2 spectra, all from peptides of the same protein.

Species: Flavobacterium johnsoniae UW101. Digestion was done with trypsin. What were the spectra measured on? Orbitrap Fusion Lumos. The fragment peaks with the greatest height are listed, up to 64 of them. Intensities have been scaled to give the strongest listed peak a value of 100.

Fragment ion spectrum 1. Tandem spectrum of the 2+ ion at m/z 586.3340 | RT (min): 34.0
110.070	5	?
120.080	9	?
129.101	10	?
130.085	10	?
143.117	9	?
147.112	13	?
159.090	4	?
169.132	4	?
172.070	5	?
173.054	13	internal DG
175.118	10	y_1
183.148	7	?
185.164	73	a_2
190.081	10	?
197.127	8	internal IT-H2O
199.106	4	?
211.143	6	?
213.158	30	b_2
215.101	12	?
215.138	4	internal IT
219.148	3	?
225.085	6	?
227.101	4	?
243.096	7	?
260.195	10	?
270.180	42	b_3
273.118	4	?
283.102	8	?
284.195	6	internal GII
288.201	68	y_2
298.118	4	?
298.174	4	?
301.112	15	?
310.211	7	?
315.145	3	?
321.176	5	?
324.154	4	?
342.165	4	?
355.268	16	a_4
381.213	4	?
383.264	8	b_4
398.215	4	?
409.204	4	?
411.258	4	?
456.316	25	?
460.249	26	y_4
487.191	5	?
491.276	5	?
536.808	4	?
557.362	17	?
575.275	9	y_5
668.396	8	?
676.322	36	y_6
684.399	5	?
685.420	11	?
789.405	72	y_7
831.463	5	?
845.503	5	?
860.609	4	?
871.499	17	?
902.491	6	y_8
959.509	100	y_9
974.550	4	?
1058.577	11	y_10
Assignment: IVGIITDGDIR
Certainty: confident

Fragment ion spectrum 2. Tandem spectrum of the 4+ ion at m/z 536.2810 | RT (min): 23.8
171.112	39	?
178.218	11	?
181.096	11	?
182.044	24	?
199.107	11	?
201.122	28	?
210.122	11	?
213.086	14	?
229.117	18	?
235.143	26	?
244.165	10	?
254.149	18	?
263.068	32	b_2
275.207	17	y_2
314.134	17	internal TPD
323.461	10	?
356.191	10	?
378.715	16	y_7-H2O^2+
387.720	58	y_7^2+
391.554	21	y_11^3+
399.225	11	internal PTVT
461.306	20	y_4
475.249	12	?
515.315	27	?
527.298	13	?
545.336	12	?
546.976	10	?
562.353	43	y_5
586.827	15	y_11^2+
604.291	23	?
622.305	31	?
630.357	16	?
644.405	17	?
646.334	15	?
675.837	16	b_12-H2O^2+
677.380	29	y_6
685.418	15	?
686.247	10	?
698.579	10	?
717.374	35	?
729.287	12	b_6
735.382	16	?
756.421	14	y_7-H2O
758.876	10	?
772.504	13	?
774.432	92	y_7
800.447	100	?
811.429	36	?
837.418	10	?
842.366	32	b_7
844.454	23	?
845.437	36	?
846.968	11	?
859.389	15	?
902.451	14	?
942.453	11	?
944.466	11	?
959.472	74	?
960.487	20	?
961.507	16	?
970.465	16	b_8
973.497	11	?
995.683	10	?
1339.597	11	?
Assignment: DM[Oxidation]IEHSLKPTVTPDTSVKK
Certainty: confident

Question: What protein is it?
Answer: KpsF/GutQ family protein (Fjoh_0282, A5FNA5).

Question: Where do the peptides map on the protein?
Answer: DMIEHSLKPTVTPDTSVKK (203-221), IVGIITDGDIR (242-252).

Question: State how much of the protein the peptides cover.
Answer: 9% of the protein: 30 of 321 residues.